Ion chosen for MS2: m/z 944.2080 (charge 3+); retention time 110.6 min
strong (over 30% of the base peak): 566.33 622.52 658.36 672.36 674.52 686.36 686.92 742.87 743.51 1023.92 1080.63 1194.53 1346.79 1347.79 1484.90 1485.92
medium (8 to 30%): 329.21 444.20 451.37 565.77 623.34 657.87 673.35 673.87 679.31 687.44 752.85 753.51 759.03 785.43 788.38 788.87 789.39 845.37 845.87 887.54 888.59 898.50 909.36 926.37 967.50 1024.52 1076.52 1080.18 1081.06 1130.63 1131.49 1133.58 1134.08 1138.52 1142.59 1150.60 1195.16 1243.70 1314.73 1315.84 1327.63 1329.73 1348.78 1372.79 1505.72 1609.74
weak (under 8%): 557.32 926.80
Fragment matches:
1346.79  y9
1347.79  y9 isotope
622.52  b9^2
566.33  y2
686.36  b11^2
1484.90  b12
1485.92  b12 isotope
742.87  b12^2
658.36  b10^2
673.87  y9^2
788.38  b5
887.54  b6
1133.58  y7-NH3 or b19^2
785.43  y12-H2O^2
451.37  y1
1314.73  b10
1315.84  b10 isotope
1130.63  b8
679.31  y3
1243.70  b9
1076.52  b18^2
1329.73  y9-NH3
1150.60  y7
1131.49  b8 isotope
759.03  y11^2
Ranking: {"(tmtpro)-GLAEIVNEIAGIPVEDVQLDK(tmtpro)": 0.99}
Modified residues: a TMTpro tag on the N-terminus and a TMTpro tag on K21
Calculated monoisotopic mass: 2829.5985 Da
Precursor error: +1.3 ppm
Intensity explained: 48%
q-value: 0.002
Protein: Acyl carrier protein (acpP, A0A291Q7K8)
Protein positions: 11-31
Precursor neutral mass: 2829.602 Da
Peptide ends: one end was not made by the enzyme
Stretches of unproven order: G1-I5, N7-E8, P13-V14, E15-Q18

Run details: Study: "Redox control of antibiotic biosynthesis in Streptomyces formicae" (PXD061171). The sample was obtained from Streptomyces formicae. Experimental condition: material: whole-cell biomass; medium: SFM agar; time: 5 days growth. Proteins were subjected to digestion with trypsin. Which instrument and fragmentation? Orbitrap Eclipse and CID. Expect fragment mass errors of up to 0.5 m/z.